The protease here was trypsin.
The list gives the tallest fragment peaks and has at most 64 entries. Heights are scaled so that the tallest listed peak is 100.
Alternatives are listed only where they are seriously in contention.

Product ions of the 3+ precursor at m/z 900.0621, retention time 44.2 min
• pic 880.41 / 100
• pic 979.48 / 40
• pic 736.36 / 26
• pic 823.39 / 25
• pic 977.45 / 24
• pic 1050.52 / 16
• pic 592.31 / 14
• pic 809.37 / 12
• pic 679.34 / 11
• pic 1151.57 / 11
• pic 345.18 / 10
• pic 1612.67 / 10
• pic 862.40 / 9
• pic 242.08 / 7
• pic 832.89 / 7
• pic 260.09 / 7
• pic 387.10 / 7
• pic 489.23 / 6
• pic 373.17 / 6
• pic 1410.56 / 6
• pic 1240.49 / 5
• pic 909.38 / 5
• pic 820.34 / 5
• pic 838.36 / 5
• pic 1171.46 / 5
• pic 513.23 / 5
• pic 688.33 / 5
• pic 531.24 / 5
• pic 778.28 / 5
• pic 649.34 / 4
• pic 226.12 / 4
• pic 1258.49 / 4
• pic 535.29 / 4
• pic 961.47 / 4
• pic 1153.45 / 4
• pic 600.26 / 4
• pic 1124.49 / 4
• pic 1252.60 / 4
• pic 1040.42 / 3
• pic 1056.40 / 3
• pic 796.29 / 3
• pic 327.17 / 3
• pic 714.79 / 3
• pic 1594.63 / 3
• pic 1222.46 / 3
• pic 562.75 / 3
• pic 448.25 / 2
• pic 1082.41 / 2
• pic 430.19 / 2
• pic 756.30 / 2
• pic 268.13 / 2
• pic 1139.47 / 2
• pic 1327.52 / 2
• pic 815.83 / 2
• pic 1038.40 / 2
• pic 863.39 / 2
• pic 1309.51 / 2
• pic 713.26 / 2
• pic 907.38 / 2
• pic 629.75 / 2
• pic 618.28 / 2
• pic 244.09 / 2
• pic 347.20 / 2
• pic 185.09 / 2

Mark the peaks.
| m/z | ion |
|---|---|
| 347.20 | y3+ +TAR |
| 448.25 | y4+ +T |
| 535.29 | y5+ +S |
| 592.31 | y6+ +G |
| 679.34 | y7+ +S |
| 736.36 | y8+ +G |
| 823.39 | y9+ +S |
| 880.41 | y10+ +G |
| 979.48 | y11+ +V |
| 1050.52 | y12+ +A |
| 1151.57 | y13+ +T |
| 260.09 | b3+ +DSG |
| 373.17 | b4+ +I |
| 430.19 | b5+ +G |
| 531.24 | b6+ +T |
| 618.28 | b7+ +S |
| 838.36 | b9+ +GY |
| 1040.42 | b11+ +SD |
| 1171.46 | b12+ +M |
| 1258.49 | b13+ +S |
| 862.40 | y10-H2O+ |
| 863.39 | y10-NH3+ |
| 961.47 | y11-H2O+ |
| 242.08 | b3-H2O+ |
| 513.23 | b6-H2O+ |
| 600.26 | b7-H2O+ |
| 820.34 | b9-H2O+ |
| 907.38 | b10-H2O+ |
| 1153.45 | b12-H2O+ |
| 1240.49 | b13-H2O+ |
| 1327.52 | b14-H2O+ |
| 345.18 | a4+ |

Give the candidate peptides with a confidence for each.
{"DSGIGTSGYSDMSSTTTAVGSGSGSTTAR": 0.99}

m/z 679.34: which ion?
The peak at m/z 679.34 is the ion y7+, which here means the last 7 residues (SGSTTAR), charge 1+.

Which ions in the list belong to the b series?
b3, b4, b5, b6, b7, b9, b11, b12 and b13.

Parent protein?
Uncharacterized protein (SMACR_03397, A0A8S8ZXE4), residues 462 to 490.

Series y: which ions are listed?
y3, y4, y5, y6, y7, y8, y9, y10, y11, y12 and y13.